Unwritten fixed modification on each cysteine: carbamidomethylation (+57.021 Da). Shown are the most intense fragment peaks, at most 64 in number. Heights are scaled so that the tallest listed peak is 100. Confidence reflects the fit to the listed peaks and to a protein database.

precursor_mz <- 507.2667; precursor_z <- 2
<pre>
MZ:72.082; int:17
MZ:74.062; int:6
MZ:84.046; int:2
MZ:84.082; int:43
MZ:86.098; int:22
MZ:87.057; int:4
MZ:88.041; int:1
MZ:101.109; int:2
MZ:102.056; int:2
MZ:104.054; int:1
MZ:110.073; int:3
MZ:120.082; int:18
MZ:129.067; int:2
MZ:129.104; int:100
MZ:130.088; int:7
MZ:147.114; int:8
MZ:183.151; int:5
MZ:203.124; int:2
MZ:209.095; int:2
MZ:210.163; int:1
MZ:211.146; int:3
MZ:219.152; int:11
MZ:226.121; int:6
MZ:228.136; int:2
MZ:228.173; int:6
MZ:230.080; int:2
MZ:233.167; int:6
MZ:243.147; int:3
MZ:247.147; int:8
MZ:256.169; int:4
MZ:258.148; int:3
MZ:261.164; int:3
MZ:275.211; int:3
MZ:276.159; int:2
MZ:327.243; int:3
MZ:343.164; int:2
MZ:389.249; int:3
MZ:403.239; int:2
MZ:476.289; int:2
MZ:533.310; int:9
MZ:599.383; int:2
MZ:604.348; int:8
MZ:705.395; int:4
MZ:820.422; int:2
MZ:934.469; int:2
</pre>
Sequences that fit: no confident match
Precursor neutral mass: 1012.519 Da

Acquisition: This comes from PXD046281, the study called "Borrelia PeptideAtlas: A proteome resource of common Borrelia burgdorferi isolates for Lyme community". Sampled organism(s): Borreliella burgdorferi. Sample details: strain: B31; time: stationary phase; method: Q Exactive.